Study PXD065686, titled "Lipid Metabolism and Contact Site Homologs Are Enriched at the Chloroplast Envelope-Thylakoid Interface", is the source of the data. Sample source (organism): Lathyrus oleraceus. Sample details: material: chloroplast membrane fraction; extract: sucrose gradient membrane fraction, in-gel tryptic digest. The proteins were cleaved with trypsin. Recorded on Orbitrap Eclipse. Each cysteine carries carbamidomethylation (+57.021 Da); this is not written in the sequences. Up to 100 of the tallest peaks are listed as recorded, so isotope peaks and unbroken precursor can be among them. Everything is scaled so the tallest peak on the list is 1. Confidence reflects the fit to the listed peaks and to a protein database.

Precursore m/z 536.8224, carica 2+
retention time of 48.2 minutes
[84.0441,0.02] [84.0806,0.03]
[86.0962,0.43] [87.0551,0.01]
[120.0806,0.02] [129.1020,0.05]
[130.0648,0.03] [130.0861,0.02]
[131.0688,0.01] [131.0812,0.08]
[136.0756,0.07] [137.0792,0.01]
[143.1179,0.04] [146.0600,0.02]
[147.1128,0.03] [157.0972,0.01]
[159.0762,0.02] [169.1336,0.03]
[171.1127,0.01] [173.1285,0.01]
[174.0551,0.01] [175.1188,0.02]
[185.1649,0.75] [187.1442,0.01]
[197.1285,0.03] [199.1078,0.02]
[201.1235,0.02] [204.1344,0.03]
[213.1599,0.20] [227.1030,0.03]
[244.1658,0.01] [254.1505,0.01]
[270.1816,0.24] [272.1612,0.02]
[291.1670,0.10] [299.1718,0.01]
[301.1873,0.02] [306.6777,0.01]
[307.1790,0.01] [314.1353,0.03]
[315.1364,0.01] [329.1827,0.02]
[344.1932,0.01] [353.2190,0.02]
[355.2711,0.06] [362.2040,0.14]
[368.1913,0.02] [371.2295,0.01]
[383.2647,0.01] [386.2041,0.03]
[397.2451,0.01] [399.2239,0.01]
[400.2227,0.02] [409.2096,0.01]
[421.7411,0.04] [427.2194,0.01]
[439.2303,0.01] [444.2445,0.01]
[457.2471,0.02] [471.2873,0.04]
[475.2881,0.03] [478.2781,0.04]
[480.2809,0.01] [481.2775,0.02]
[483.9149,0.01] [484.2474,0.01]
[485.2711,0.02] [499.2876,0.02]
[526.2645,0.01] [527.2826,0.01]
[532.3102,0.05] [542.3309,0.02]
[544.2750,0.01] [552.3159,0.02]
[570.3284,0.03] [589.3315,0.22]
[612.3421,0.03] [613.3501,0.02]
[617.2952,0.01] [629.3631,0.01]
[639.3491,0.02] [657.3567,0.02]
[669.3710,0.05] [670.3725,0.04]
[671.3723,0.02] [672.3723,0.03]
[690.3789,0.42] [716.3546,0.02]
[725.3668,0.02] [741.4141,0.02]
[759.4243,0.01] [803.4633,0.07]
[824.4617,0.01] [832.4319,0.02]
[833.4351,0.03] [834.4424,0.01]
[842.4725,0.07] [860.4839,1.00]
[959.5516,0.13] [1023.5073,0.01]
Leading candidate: IVGLTGGIASGK
Match probability: 99%
Competing matches: none
Formula: C47H85N13O15
Theoretical neutral mass: 1071.6288 Da
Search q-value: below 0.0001
From protein: HMA domain-containing protein (KIW84_031001, A0A9D5AWY6)
Residues: 3-14
Protein's organism: Pisum sativum
Peak labels: 84.0806 [immonium K-NH3], 86.0962 [immonium L/I], 129.1020 [y1-H2O], 130.0861 [y1-NH3], 131.0812 [internal TG-CO], 143.1179 [internal GL-CO], 147.1128 [y1], 157.0972 [internal VG], 159.0762 [internal TG], 171.1127 [internal GL], 185.1649 [a2], 204.1344 [y2], 213.1599 [b2], 254.1505 [internal GLT-H2O], 270.1816 [b3], 272.1612 [internal GLT], 291.1670 [y3], 299.1718 [internal GGIA], 329.1827 [internal GLTG], 344.1932 [y4-H2O], 355.2711 [a4], 362.2040 [y4], 371.2295 [internal VGLT], 383.2647 [b4], 421.7411 [y10-H2O^2], 475.2881 [y5], 480.2809 [y11^2], 532.3102 [y6], 589.3315 [y7], 672.3723 [y8-H2O], 690.3789 [y8], 803.4633 [y9], 842.4725 [y10-H2O], 860.4839 [y10], 959.5516 [y11]